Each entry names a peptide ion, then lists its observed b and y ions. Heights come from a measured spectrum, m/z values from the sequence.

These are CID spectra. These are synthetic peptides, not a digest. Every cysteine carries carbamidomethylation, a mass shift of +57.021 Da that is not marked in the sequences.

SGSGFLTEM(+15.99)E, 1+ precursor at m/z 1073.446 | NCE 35
424.138 8 y3
436.183 2 b5
525.186 70 y4
549.267 23 b6
638.270 58 y5
650.314 19 b7
779.357 74 b8
785.339 42 y6
842.360 58 y7
926.392 100 b9
929.392 32 y8
986.414 9 y9

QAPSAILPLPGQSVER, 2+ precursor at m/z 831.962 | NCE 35
490.262 2 y4
568.309 7 b6
618.321 1 y5
681.393 30 b7
772.395 38 y7
778.446 2 b8
885.479 2 y8
891.530 16 b9
982.532 100 y9
1095.616 14 y10
1173.663 1 b12
1260.695 2 b13
1488.806 2 b15

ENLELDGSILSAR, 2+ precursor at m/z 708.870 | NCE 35
244.093 5 b2
246.156 7 y2
333.188 47 y3
357.177 7 b3
446.272 47 y4
466.264 2 y9^2
486.219 12 b4
530.785 5 y10^2
559.356 26 y5
587.327 28 y11^2
599.304 21 b5
644.349 7 y12^2
646.388 26 y6
703.410 47 y7
771.352 5 b7
818.437 100 y8
858.384 7 b8
931.521 81 y9
971.468 12 b9
1060.563 33 y10
1084.552 26 b10
1171.584 5 b11
1173.647 14 y11
1242.621 7 b12